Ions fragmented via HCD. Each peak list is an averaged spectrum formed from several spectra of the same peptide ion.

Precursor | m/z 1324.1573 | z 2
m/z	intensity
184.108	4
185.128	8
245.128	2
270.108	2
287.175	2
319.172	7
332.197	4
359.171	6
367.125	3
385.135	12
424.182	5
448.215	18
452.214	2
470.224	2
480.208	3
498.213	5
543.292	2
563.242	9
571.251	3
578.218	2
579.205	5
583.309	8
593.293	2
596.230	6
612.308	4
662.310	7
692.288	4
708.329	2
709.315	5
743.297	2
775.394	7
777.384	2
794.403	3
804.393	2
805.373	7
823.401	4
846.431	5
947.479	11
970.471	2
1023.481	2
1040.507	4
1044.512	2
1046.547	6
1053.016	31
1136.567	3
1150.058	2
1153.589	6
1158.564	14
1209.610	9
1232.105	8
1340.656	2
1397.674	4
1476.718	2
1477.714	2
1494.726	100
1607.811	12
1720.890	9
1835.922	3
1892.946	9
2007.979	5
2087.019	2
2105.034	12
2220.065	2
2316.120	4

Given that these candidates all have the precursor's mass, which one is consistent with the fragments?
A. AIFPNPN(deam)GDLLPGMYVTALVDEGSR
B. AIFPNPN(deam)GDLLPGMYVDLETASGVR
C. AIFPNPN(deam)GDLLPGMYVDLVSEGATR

AIFPNPN(deam)GDLLPGMYVTALVDEGSR, choice A. Matches (b and y ions) = 27 for A, 22 for B and 22 for C.

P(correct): 0.99
Labelled peaks: b2 185.13, internal FP 245.13, internal PN(deam)G 270.11, y3 319.17, b3 332.20, internal FPN 359.17, internal PN(deam)GD 385.14, internal PNPN(deam) 424.18, y4 448.22, internal PN(deam)GDL 498.21, b5 543.29, y5 563.24, internal PNPN(deam)GD 596.23, y6 662.31, y7 775.39, y8 846.43, y9 947.48, b10-NH3 1023.48, b10 1040.51, y10 1046.55, y20++ 1053.02, b11-NH3 1136.57, y22-NH3++ 1150.06, b11 1153.59, y22++ 1158.56, y11 1209.61, y23++ 1232.11, y12 1340.66, y13 1397.67, y14-H2O 1476.72, y14-H2O 13C 1477.71, y14 1494.73, y15 1607.81, y16 1720.89, y17 1835.92, y18 1892.95, y19 2007.98, y20-H2O 2087.02, y20 2105.03, y22 2316.12